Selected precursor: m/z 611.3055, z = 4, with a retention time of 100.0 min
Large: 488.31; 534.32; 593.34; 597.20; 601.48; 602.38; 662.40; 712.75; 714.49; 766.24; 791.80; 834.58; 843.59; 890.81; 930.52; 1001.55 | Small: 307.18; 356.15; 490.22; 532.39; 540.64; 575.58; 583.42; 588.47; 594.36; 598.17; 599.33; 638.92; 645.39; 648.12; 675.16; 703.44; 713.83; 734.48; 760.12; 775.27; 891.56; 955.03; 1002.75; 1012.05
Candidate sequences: {"MHNDLKEVLLTEEDIQNIC(cam)K": "very strong, 99%"}
Modifications: carbamidomethylation on C19
Chemical formula: C103H172N28O36S2
Precursor mass error: -0.1 ppm
Matched intensity: 50%
From protein: Hypoxanthine-guanine phosphoribosyltransferase (hpt, P65827)
Position in protein: 1-20
Species: Staphylococcus aureus
Ions assigned:
- 307.18: y(2)
- 534.32: y(4)
- 588.47: b(10)-H2O(2+) or b(15)-H2O(3+)
- 593.34: b(5)-H2O
- 597.20: b(10)(2+)
- 638.92: b(11)-H2O(2+)
- 645.39: y(5)-NH3
- 648.12: b(11)(2+)
- 662.40: y(5)
- 675.16: b(17)(3+)
- 703.44: b(12)-H2O(2+)
- 712.75: b(12)(2+) or b(18)(3+)
- 766.24: b(19)(3+)
- 775.27: y(6)
- 834.58: b(14)(2+)
- 843.59: y(14)-H2O(2+)
- 955.03: b(16)(2+)
- 1012.05: b(17)(2+)

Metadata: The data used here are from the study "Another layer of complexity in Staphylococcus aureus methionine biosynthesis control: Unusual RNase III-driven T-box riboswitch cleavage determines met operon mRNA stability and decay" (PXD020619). The sample material stems from Staphylococcus aureus subsp. aureus str. Newman. The proteins were cleaved with trypsin. Fragmentation by CID. The fragment scans are low resolution (about ±0.5 m/z).